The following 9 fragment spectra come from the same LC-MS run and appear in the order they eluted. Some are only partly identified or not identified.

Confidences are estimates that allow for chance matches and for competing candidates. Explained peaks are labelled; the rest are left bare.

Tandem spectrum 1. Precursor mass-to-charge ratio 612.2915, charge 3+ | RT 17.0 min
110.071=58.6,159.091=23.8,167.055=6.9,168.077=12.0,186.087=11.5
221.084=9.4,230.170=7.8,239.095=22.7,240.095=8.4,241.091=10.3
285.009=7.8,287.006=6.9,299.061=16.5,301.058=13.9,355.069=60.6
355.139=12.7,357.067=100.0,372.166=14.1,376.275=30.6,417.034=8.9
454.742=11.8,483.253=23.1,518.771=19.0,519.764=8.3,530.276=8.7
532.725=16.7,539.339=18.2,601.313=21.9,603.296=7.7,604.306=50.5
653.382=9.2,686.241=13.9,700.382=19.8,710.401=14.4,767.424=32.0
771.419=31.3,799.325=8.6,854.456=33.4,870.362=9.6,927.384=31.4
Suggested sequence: no confident match
Precursor neutral mass: 1833.853 Da

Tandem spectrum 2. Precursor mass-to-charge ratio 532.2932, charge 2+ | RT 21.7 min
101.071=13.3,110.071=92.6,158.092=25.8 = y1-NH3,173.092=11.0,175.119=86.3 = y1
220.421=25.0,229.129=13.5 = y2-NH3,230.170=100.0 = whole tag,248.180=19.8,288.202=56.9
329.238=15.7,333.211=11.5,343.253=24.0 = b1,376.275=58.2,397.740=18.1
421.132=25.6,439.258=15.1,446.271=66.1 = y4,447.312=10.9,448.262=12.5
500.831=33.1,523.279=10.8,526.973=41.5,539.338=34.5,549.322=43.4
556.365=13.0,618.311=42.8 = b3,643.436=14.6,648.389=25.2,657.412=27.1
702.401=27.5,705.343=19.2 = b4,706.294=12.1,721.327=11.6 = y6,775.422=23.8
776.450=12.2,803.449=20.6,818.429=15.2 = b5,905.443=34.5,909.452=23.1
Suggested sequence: [TMT6plex]-IC[Carbamidomethyl]DSLAR (moderate)
Precursor neutral mass: 1062.572 Da

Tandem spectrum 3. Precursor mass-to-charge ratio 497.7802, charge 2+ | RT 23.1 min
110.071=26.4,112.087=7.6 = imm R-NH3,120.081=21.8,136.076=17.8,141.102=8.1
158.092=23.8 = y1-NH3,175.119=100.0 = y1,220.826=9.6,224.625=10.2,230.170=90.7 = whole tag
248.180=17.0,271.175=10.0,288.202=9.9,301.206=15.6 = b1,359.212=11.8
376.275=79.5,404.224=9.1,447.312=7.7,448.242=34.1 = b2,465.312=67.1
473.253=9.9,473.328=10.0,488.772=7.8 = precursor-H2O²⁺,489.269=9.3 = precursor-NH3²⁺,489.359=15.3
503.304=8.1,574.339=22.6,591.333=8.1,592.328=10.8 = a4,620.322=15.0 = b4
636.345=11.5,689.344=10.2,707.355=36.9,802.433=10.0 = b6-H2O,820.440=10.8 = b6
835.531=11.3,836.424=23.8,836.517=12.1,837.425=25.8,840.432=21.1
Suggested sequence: [TMT6plex]-AM[Oxidation]ATTVR (low)
Precursor neutral mass: 993.546 Da

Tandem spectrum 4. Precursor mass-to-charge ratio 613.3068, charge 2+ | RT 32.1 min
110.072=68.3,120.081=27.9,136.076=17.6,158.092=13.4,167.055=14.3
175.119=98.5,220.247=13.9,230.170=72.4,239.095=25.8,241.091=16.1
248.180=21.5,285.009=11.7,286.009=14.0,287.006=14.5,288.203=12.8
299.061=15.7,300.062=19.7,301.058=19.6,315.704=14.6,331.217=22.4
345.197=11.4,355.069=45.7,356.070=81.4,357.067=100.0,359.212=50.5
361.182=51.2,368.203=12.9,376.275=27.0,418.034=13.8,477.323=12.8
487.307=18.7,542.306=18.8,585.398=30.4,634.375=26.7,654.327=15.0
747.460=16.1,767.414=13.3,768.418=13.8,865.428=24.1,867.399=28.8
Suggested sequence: none found
Precursor neutral mass: 1224.599 Da

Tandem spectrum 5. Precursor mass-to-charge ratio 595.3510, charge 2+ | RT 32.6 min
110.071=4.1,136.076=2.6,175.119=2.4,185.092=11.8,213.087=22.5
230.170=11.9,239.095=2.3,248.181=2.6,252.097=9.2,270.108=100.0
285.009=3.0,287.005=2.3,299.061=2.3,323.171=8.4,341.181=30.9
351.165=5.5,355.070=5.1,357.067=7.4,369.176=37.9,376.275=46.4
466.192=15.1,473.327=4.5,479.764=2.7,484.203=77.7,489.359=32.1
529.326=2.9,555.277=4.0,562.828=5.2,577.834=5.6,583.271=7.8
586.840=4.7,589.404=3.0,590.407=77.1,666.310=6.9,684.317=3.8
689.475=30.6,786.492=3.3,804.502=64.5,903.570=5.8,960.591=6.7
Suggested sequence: no confident match
Precursor neutral mass: 1188.687 Da

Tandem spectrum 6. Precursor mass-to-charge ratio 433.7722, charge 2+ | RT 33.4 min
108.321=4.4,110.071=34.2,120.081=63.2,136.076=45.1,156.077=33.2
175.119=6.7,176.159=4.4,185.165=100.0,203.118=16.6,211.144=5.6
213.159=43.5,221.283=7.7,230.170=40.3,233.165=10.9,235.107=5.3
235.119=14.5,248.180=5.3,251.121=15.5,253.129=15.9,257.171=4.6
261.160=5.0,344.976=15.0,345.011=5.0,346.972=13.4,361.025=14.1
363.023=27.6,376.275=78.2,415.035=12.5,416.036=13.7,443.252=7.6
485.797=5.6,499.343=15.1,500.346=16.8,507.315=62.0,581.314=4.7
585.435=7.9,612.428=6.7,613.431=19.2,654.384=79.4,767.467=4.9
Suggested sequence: no reliable match
Precursor neutral mass: 865.530 Da

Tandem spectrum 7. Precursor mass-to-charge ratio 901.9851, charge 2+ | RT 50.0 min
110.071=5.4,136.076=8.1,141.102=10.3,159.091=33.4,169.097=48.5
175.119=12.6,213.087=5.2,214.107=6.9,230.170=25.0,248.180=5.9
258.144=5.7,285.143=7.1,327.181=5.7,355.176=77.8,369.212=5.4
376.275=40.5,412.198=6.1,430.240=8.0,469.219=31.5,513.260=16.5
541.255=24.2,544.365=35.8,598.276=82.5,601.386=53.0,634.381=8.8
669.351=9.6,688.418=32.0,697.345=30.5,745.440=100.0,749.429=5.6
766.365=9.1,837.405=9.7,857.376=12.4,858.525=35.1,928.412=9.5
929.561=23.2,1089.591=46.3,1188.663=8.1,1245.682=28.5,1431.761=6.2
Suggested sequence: no peptide assigned
Precursor neutral mass: 1801.956 Da

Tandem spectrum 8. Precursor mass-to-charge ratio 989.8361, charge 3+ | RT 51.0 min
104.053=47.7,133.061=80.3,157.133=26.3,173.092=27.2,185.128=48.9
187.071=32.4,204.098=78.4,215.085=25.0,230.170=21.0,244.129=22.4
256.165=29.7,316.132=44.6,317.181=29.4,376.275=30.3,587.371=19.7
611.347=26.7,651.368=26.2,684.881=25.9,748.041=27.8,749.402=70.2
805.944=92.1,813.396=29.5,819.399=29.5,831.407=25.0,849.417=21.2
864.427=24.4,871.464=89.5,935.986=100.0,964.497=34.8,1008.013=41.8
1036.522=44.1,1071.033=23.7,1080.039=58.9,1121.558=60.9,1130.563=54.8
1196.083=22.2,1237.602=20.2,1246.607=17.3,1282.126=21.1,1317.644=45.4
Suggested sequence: no peptide assigned
Precursor neutral mass: 2966.486 Da

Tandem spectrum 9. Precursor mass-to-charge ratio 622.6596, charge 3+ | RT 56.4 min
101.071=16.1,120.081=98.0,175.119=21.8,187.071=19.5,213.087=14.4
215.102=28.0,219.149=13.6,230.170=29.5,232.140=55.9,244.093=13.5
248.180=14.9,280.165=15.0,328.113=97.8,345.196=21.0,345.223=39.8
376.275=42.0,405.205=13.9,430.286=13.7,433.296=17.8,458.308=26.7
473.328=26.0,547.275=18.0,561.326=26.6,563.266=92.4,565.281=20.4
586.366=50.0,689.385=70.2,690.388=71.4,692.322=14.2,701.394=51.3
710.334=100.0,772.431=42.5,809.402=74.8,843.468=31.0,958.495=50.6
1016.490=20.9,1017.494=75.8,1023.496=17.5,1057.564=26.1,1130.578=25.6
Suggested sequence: unknown
Precursor neutral mass: 1864.957 Da

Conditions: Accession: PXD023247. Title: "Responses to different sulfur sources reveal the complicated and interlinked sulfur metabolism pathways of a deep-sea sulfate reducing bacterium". Taxon: Oceanidesulfovibrio marinus. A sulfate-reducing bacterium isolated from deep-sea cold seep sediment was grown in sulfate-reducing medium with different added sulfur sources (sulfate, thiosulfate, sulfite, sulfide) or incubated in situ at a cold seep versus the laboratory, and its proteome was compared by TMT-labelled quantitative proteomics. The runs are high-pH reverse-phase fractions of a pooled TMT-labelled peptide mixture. The sample: run type: fraction series; strain: CS1; material: cells. The digestion used trypsin. Instrument and fragmentation method: Q Exactive Plus, HCD.